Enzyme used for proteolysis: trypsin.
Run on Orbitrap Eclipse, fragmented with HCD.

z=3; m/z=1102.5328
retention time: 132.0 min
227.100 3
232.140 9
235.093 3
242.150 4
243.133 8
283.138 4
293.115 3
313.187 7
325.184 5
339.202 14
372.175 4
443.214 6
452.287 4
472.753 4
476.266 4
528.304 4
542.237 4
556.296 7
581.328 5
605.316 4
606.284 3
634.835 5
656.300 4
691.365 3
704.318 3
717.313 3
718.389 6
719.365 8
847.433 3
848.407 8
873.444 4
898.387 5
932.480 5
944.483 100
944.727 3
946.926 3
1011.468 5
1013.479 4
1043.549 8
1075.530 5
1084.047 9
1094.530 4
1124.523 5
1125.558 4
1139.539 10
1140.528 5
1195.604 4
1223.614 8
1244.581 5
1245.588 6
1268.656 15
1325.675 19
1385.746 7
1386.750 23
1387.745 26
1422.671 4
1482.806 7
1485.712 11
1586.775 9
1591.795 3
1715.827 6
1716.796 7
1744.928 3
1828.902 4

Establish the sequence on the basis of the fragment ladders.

For the precursor at m/z 1102.5328 in charge state 3+, the neutral mass is 3304.577 Da.

y ions in order from the C-terminus, measured from water plus a proton (19.018):
y2 232.140: +213.122 = a gap consistent with G + R, or N + V
y4 476.266: +244.126 = a gap consistent with F + P, or L/I + M
y5 605.316: +129.050 = E
y6 718.389: +113.073 = L/I
y7 847.433: +129.044 = E
y8 944.483: +97.050 = P
y9 1043.549: +99.066 = V
y11 1268.656: +225.107 = a gap consistent with P + Q
y12 1325.675: +57.019 = G
y13 1485.712: +160.037 = C(+57.02)
y14 1586.775: +101.063 = T
y15 1715.827: +129.052 = E
y16 1828.902: +113.075 = L/I
What is left from the last y ion to MH+: 1476.68 = unidentified residues

For the b series, read from the N-terminus and start from a proton (1.007):
b2 243.133: +242.126 = a gap consistent with E + L/I, or K + N
b3 372.175: +129.042 = E
b4 443.214: +71.039 = A
b5 556.296: +113.082 = L/I
b6 719.365: +163.069 = Y
b7 848.407: +129.042 = E
b8 1011.468: +163.061 = Y
b9 1139.539: +128.071 = Q

b 1139.539 plus y 1828.902 differs from the neutral mass plus two protons by 338.15 = unidentified residues

Result: [242.126]EALYEYQ[338.15]LETC(cam)G[225.107]VPELE[244.126][213.122], incomplete where a mass is shown. Mass does not tell L from I, so L stands for either.

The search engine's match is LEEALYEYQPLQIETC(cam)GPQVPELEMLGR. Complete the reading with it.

LE weighs 242.127, for the gap of 242.126.
PLQ weighs 338.195, for the gap of 338.15.
PQ weighs 225.111, for the gap of 225.107.
ML weighs 244.125, for the gap of 244.126.
GR weighs 213.123, for the gap of 213.122.
The whole peptide comes to 3304.600 Da, against 3304.577 measured.

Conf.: 0.99
Identified fragments: 232.140 (y2) | 476.266 (y4) | 605.316 (y5) | 718.389 (y6) | 847.433 (y7) | 944.483 (y8) | 472.753 (y8^2+) | 1043.549 (y9) | 1268.656 (y11) | 634.835 (y11^2+) | 1325.675 (y12) | 1485.712 (y13) | 1586.775 (y14) | 1715.827 (y15) | 1828.902 (y16) | 1084.047 (y19^2+) | 243.133 (b2) | 372.175 (b3) | 443.214 (b4) | 556.296 (b5) | 719.365 (b6) | 848.407 (b7) | 1011.468 (b8) | 1139.539 (b9) | 1075.530 (y19-NH3^2+) | 528.304 (a5) | 691.365 (a6) | 242.150 (internal LQ) | 283.138 (internal GPQ) | 293.115 (internal YE) | 325.184 (internal PQV) | 339.202 (internal QPL) | 452.287 (internal PLQI) | 581.328 (internal PLQIE)